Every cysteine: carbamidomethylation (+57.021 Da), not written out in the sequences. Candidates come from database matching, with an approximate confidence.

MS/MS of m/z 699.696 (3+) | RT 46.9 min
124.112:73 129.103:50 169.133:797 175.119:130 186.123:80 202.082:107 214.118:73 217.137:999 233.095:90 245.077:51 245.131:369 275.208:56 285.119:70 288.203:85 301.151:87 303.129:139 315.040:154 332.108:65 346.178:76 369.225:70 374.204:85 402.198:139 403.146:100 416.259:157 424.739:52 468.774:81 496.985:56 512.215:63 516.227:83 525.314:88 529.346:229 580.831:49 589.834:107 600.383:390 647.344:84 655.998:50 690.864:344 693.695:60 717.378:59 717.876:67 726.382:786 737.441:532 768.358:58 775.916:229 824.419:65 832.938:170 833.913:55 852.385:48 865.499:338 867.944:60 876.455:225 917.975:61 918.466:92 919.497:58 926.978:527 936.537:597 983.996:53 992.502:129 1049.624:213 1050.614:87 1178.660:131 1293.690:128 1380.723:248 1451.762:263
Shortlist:
1. IMTSNVASDEIAQHALQLR, probability 0.99
PTMs: none
Elemental formula: C88H149N27O30S
Share of listed intensity explained: 84%
Bond coverage: 18 of 18
Residues the ladder does not order: none
Peak identities:
175.12 → y1
186.12 → int(NV-CO)
202.08 → int(SN)
214.12 → int(NV)
217.14 → a2
233.10 → int(MT)
245.08 → int(DE)
245.13 → b2
285.12 → int(TSN-H2O)
288.20 → y2
301.15 → int(SNV)
303.13 → int(TSN)
332.11 → int(SDE)
346.18 → b3
369.23 → y6++
402.20 → int(TSNV)
403.15 → int(ASDE)
416.26 → y3
424.74 → y7-NH3++
468.77 → y8++
525.31 → y9++
529.35 → y4
580.83 → y10-H2O++
589.83 → y10++
600.38 → y5
647.34 → y11++
690.86 → y12++
693.70 → precursor-H2O+++
717.38 → y13-H2O++
717.88 → y13-NH3++
726.38 → y13++
737.44 → y6
775.92 → y14++
824.42 → y15-NH3++
832.94 → y15++
865.50 → y7
867.94 → y16-NH3++
876.46 → y16++
917.98 → y17-H2O++
918.47 → y17-NH3++
926.98 → y17++
936.54 → y8
992.50 → y18++
1049.62 → y9
1178.66 → y10
1293.69 → y11
1380.72 → y12
1451.76 → y13

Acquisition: The specimen is from Homo sapiens. Peptide fragmentation: HCD.